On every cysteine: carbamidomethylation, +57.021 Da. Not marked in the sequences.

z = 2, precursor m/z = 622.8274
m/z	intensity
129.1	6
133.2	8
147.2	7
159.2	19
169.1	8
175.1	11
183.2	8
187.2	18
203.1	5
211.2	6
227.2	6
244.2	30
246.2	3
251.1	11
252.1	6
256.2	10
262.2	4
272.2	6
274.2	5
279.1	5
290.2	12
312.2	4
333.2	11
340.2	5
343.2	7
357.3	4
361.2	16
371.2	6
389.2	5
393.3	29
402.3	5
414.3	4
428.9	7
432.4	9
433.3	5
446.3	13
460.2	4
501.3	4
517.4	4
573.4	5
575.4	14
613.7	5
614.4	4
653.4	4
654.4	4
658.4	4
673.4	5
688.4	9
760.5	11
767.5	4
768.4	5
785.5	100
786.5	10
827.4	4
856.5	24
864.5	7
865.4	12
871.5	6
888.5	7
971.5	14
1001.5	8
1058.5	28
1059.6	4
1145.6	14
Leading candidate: VSSDAPLELASR
Match confidence: 99%
Modifications: none; Molecular formula: C52H89N15O20; Calculated monoisotopic mass: 1243.6408 Da; Precursor error: -0.5 ppm; Intensity explained: 68%; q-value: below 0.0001; Order not fixed by the main ion series: none
Interpreted peaks:
129.1	6	unassigned
133.2	8	unassigned
147.2	7	unassigned
159.2	19	a2
169.1	8	b2-H2O
175.1	11	y1
183.2	8	unassigned
187.2	18	b2
203.1	5	unassigned
211.2	6	unassigned
227.2	6	unassigned
244.2	30	y2-H2O
246.2	3	a3
251.1	11	unassigned
252.1	6	unassigned
256.2	10	b3-H2O
262.2	4	y2
272.2	6	unassigned
274.2	5	b3
279.1	5	unassigned
290.2	12	unassigned
312.2	4	unassigned
333.2	11	y3
340.2	5	unassigned
343.2	7	unassigned
357.3	4	unassigned
361.2	16	a4
371.2	6	b4-H2O
389.2	5	b4
393.3	29	y7²⁺
402.3	5	unassigned
414.3	4	unassigned
428.9	7	y8²⁺
432.4	9	a5
433.3	5	unassigned
446.3	13	y4
460.2	4	b5
501.3	4	unassigned
517.4	4	unassigned
573.4	5	y11²⁺
575.4	14	y5
613.7	5	unassigned
614.4	4	unassigned
653.4	4	unassigned
654.4	4	unassigned
658.4	4	unassigned
673.4	5	unassigned
688.4	9	y6
760.5	11	unassigned
767.5	4	y7-H2O
768.4	5	y7-NH3
785.5	100	y7
786.5	10	y7+i
827.4	4	unassigned
856.5	24	y8
864.5	7	unassigned
865.4	12	unassigned
871.5	6	unassigned
888.5	7	unassigned
971.5	14	y9
1001.5	8	unassigned
1058.5	28	y10
1059.6	4	y10+i
1145.6	14	y11

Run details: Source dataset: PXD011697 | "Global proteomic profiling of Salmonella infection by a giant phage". The sample was sourced from Salmonella phage SPN3US. Enzyme used for proteolysis: trypsin. The instrument used was Orbitrap Fusion Lumos. Fragments were measured at unit resolution, so match them within 0.5 m/z.